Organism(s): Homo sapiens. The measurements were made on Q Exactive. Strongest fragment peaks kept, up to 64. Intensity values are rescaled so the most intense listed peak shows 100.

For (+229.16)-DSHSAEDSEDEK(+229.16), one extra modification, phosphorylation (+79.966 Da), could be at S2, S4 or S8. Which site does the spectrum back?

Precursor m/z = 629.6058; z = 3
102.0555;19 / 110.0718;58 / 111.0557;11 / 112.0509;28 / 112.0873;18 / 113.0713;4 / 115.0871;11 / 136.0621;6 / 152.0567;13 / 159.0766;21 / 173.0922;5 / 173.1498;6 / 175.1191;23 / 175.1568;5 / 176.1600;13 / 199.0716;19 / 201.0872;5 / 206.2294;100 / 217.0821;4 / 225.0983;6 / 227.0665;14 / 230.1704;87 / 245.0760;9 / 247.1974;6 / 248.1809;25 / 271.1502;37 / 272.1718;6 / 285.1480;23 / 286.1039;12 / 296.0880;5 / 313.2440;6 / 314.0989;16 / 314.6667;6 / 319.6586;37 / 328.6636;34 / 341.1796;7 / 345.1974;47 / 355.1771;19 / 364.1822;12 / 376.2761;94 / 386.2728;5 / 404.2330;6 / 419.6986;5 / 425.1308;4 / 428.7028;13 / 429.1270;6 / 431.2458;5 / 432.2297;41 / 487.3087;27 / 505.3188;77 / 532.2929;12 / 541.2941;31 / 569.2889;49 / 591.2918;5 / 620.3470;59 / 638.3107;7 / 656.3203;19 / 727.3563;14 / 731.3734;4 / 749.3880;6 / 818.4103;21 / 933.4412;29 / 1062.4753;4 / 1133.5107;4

The answer is S8, corresponding to (+229.16)-DSHSAEDS(+79.97)EDEK(+229.16). The ion evidence from b4^2 at 328.6636, b4 at 656.3203 and b5 at 727.3563 matches a modified S8 and not a modification on S4. When tested against b4^2 at 328.6636, b2 at 432.2297 and b3 at 569.2889, the placement at S8 holds and the placement at S2 does not.

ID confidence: near certain
Fragment ions: 102.0555 imm(E), 110.0718 imm(H), 159.0766 internal-SA, 173.0922 internal-AE-CO, 201.0872 internal-AE, 217.0821 internal-ED-CO, 225.0983 internal-SH, 227.0665 internal-ED-H2O, 230.1704 whole tag, 245.0760 internal-ED, 285.1480 b3^2, 319.6586 b4-H2O^2, 328.6636 b4^2, 345.1974 b1, 355.1771 b5-H2O^2, 364.1822 b5^2, 376.2761 y1, 404.2330 a2, 419.6986 b6-H2O^2, 428.7028 b6^2, 432.2297 b2, 487.3087 y2-H2O, 505.3188 y2, 541.2941 a3, 569.2889 b3, 620.3470 y3, 638.3107 b4-H2O, 656.3203 b4, 727.3563 b5, 731.3734 y4-H2O, 749.3880 y4, 818.4103 y5-H3PO4, 933.4412 y6-H3PO4, 1062.4753 y7-H3PO4, 1133.5107 y8-H3PO4